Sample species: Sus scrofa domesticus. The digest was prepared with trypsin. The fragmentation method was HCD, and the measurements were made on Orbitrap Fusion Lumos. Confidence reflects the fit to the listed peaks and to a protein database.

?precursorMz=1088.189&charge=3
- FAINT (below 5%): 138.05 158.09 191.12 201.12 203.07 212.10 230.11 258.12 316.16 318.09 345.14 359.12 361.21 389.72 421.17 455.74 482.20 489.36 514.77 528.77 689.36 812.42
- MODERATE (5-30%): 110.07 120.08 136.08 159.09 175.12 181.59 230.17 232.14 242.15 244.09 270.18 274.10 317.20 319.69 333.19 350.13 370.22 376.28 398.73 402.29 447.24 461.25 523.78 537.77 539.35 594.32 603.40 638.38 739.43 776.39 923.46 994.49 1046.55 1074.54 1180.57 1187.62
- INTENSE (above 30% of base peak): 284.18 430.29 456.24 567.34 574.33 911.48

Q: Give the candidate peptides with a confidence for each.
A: [TMT6plex]-SLHATGDYLLSSSDDQYWAFSDIQTGR, probability 99%

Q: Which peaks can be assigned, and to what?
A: 110.07: imm(H), 120.08: imm(F), 136.08: imm(Y), 158.09: y1-NH3, 159.09: imm(W), 175.12: y1, 201.12: internal LS, 203.07: internal SD, 212.10: internal QT-H2O, 230.11: internal QT, 230.17: tag ion, 232.14: y2, 242.15: internal IQ, 244.09: internal DQ, 258.12: internal WA, 274.10: internal TGD, 284.18: b3++, 316.16: y3-NH3, 317.20: b1, 318.09: internal SDD, 319.69: b4++, 333.19: y3, 345.14: internal ATGD, 350.13: internal FSD, 359.12: internal DDQ, 361.21: b5-H2O++, 370.22: b5++, 389.72: b6-H2O++, 398.73: b6++, 402.29: a2, 421.17: internal AFSD, 430.29: b2, 447.24: b7-H2O++, 456.24: b7++, 461.25: y4, 528.77: b8-H2O++, 537.77: b8++, 539.35: a3, 567.34: b3, 574.33: y5, 594.32: b9++, 638.38: b4, 689.36: y6, 739.43: b5, 776.39: y7, 911.48: b7, 923.46: y8, 994.49: y9, 1046.55: a8, 1074.54: b8, 1180.57: y10, 1187.62: b9

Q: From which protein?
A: Pre-mRNA-processing factor 19 (PRPF19, A0A8D1XV54), residues 320 to 346 (shared; other genes: 1).

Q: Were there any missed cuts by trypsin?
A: Zero.

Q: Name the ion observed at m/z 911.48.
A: Ion: b7. m/z: 911.48. Corresponds to the first 7 residues (SLHATGD), charge 1+.